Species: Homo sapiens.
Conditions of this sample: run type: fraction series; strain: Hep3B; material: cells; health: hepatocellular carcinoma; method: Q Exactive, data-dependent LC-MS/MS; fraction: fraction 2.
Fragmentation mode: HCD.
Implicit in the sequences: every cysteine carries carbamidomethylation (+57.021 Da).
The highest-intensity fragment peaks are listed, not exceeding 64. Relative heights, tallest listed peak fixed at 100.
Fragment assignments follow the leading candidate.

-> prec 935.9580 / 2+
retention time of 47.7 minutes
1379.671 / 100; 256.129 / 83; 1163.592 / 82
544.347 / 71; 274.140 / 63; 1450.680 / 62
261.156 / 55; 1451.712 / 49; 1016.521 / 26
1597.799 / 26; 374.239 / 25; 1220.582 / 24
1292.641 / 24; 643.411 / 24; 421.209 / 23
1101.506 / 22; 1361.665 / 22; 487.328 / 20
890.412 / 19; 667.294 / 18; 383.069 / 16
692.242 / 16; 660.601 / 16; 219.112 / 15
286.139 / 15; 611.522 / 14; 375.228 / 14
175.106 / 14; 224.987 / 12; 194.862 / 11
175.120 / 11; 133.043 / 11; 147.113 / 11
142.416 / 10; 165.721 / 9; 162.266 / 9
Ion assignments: 147.113 [y(1)], 261.156 [y(2)], 374.239 [y(3)], 487.328 [y(4)], 544.347 [y(5)], 643.411 [y(6)], 1016.521 [y(9)], 1163.592 [y(10)], 1292.641 [y(11)], 1379.671 [y(12)], 1597.799 [y(14)], 274.140 [b(3)], 421.209 [b(4)], 1361.665 [y(12)-H2O], 256.129 [b(3)-H2O], 219.112 [int. FA]
Best candidate: SSVFASEFEEDVGLLNK
How sure: confident
Not ruled out: none
Modifications: none
Chemical formula: C83H127N19O30
Calculated monoisotopic mass: 1869.8996 Da
Explained intensity: 64%
Cleavages seen: 12 of 16
Taxon: Homo sapiens